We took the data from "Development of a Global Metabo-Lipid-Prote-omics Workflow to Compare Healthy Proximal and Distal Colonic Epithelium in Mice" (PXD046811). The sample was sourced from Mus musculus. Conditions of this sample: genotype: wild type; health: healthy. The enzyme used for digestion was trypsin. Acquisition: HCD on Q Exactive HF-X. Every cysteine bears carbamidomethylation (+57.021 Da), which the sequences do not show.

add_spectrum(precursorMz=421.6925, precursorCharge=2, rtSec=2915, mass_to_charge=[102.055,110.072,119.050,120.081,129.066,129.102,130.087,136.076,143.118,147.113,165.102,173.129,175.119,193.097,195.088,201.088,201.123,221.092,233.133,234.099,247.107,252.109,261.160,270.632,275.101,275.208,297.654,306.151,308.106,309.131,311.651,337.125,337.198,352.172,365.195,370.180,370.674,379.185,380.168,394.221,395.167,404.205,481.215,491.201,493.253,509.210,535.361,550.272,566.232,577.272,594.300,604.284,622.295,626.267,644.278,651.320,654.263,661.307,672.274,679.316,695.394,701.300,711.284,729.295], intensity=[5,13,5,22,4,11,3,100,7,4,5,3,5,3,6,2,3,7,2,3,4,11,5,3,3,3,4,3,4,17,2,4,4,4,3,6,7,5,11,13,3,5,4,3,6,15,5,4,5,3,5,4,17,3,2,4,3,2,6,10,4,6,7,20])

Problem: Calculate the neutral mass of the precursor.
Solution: M = (m/z − 1.00728) × 2 = 841.370 Da.

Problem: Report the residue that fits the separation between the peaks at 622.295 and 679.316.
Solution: Difference 57.021, in line with glycine (G) (residue mass 57.021).

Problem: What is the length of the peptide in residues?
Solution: The peptide has 7 residues.

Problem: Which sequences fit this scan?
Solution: YGENFGR
Certainty: 95%

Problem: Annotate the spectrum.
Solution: 175.119 y1 | 493.253 y4 | 622.295 y5 | 311.651 y5++ | 679.316 y6 | 221.092 b2 | 604.284 y5-H2O | 661.307 y6-H2O | 193.097 a2 | 102.055 imm(E) | 120.081 imm(F) | 136.076 imm(Y)

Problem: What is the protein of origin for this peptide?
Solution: Zinc finger with KRAB and SCAN domains 2 (Zkscan2, G3X952), residues 746 to 752.

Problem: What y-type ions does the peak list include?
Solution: y1, y4, y5 and y6.

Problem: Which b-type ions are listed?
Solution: b2.